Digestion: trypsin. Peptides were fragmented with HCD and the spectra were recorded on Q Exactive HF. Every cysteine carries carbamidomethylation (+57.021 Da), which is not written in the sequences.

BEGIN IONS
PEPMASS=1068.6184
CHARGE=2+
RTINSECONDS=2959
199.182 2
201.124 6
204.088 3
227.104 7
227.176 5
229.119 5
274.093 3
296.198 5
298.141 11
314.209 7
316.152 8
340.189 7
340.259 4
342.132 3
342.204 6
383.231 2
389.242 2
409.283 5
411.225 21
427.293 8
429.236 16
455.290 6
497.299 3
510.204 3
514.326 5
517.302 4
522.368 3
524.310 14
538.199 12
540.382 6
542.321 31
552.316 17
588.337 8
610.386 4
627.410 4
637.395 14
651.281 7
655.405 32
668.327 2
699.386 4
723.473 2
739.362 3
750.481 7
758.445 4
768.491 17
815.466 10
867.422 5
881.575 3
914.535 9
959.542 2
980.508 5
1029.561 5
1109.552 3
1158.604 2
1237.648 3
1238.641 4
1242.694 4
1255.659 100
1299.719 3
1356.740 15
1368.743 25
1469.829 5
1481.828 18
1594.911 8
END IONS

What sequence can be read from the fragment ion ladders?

The precursor sits at m/z 1068.6184 with charge 2+, so the neutral mass is 2135.222 Da.

Beginning at water plus a proton (19.018), read the y ions from the C-terminus:
y ion 389.242: +370.224 = a stretch that the mass alone does not identify
y ion 517.302: +128.060 = Q
y ion 588.337: +71.035 = A
y ion 758.445: +170.108 = tentatively A + V, or G + L/I, order unknown
y ion 815.466: +57.021 = G
y ion 914.535: +99.069 = V
y ion 1029.561: +115.026 = D
y ion 1158.604: +129.043 = E
y ion 1255.659: +97.055 = P
y ion 1368.743: +113.084 = L/I
y ion 1481.828: +113.085 = L/I
y ion 1594.911: +113.083 = L/I
Last y -> MH+ (whole peptide): 541.32 = a stretch that the mass alone does not identify

b series | from N-terminus | start H+ (1.007):
b2 229.119: +228.112 = tentatively D + L/I, or E + V, or M + P, order unknown
b3 316.152: +87.033 = S
b4 429.236: +113.084 = L/I
b5 542.321: +113.085 = L/I
b6 655.405: +113.084 = L/I
b7 768.491: +113.086 = L/I
b8 881.575: +113.084 = L/I

These singly charged ions give only part of the sequence: (228.112 Da)SLLLLLPEDVG(170.108 Da)AQ(370.224 Da). L stands for leucine or isoleucine, which have the same mass.

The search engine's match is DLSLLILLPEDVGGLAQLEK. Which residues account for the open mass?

DL weighs 228.111, for the gap of 228.112.
GL weighs 170.106, for the gap of 170.108.
LEK weighs 370.222, for the gap of 370.224.
The whole peptide comes to 2135.209 Da, against 2135.222 measured.

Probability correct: 0.99
Ions assigned: 199.182 -> internal LL-CO, 201.124 -> a2, 227.104 -> internal PE, 227.176 -> internal LL, 229.119 -> b2, 296.198 -> internal LSL-H2O, 298.141 -> b3-H2O, 314.209 -> internal LSL, 316.152 -> b3, 340.189 -> internal LPE, 340.259 -> internal LLI, 342.132 -> internal PED, 389.242 -> y3, 411.225 -> b4-H2O, 427.293 -> internal LSLL, 429.236 -> b4, 514.326 -> a5, 517.302 -> y4, 524.310 -> b5-H2O, 542.321 -> b5, 588.337 -> y5, 627.410 -> a6, 637.395 -> b6-H2O, 655.405 -> b6, 750.481 -> b7-H2O, 758.445 -> y7, 768.491 -> b7, 815.466 -> y8, 881.575 -> b8, 914.535 -> y9, 1029.561 -> y10, 1158.604 -> y11, 1237.648 -> y12-H2O, 1238.641 -> y12-NH3, 1255.659 -> y12, 1368.743 -> y13, 1481.828 -> y14, 1594.911 -> y15
Another precursor seems to contribute: CPAPELLGGPSVFIFPPNPK, charge 2, m/z 1069.07; its peaks: 552.316 -> y5, 699.386 -> y6, 959.542 -> y8, 1242.694 -> y11, 1299.719 -> y12, 1356.740 -> y13, 1469.829 -> y14